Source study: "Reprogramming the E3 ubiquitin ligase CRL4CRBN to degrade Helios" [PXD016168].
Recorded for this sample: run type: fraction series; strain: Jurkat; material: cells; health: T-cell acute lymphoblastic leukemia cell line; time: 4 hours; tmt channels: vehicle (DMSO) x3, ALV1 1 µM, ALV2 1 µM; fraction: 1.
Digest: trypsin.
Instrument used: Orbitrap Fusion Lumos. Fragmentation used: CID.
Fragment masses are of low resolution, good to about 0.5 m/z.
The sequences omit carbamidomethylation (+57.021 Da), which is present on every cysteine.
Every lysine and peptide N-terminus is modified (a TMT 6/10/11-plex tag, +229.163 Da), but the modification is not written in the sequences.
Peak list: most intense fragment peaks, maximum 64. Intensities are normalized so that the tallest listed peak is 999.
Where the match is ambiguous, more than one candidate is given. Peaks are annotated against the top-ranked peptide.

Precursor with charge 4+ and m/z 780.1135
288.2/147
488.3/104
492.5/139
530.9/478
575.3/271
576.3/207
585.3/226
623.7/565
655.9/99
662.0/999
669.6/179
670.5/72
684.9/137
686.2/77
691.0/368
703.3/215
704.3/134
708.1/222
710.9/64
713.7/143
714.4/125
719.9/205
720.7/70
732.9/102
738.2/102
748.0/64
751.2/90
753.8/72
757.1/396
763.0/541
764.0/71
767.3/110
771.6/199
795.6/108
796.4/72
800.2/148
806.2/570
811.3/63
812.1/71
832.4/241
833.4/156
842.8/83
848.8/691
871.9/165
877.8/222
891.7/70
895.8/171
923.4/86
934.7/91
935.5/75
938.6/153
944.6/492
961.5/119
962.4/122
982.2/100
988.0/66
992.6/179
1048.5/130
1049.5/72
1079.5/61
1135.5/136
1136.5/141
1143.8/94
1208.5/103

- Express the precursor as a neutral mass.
  From (m/z − 1.00728) × 4 we get 3116.425 Da.

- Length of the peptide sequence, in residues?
  Number of residues: 23.

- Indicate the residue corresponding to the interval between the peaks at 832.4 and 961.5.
  Gap of 129.1 observed, consistent with residue mass 129.0 for glutamate (E).

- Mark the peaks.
  288.2 y2 +IR; 488.3 y4 +AE; 575.3 y5 +S; 703.3 y6 +Q; 832.4 y7 +E; 961.5 y8 +E; 1048.5 y9 +S; 1135.5 y10 +S; 923.4 b6; 669.6 b8++ +GK; 795.6 b10++ +HD; 585.3 b11+++ +Y; 934.7 b12++ +D; 623.7 b12+++; 662.0 b13+++ +D; 691.0 b14+++ +S; 719.9 b15+++ +S; 1143.8 b16++ +E; 763.0 b16+++; 1208.5 b17++ +E; 806.2 b17+++; 848.8 b18+++ +Q; 962.4 b7-H2O; 833.4 y7 iso1; 1049.5 y9 iso1

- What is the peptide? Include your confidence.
  EYGSQEGKHDYDDSSEEQSAEIR, probability 99%

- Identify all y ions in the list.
  y2, y4, y5, y6, y7, y8, y9 and y10.

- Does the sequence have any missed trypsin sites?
  Count: 1. Location: after K8.

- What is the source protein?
  Isoform 3 of RNA-binding protein 10 (RBM10, P98175-3), residues 47 to 69.

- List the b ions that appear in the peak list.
  b6, b8, b10, b11, b12, b13, b14, b15, b16, b17 and b18.